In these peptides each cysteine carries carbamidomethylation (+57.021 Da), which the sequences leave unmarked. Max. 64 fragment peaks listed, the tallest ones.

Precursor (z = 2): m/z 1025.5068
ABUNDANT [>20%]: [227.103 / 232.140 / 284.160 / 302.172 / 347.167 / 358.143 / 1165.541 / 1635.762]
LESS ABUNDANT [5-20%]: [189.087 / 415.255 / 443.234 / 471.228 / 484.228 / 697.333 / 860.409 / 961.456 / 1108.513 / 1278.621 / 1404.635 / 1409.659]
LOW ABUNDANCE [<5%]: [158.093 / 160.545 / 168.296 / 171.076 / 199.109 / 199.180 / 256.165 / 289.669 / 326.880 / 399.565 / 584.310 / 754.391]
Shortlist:
1. STILPEMIGFTYNVHN[+0.9840]GR - 0.99
Molecular formula: C91H140N24O28S | Precursor error: +0.0 ppm | Matched intensity: 93% | Residues the ladder does not order: S1-T2, P5-E6, N13-V14, G17-R18
Annotated peaks: y2 at 232.140 | y3 at 347.167 | y4 at 484.228 | y6 at 697.333 | y7 at 860.409 | y8 at 961.456 | y9 at 1108.513 | y10 at 1165.541 | y11 at 1278.621 | y12 at 1409.659 | y14 at 1635.762 | b2 at 189.087 | b3 at 302.172 | b4 at 415.255 | y1-17 at 158.093 | b2-18 at 171.076 | b3-18 at 284.160 | b7-18 at 754.391 | internal PE-28 at 199.109 | internal PE at 227.103 | internal PEM at 358.143 | internal LPEM at 471.228

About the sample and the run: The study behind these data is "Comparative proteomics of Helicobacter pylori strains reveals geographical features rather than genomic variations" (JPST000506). Conditions of this sample: organism: Helicobacter pylori. Proteolysis was carried out with trypsin.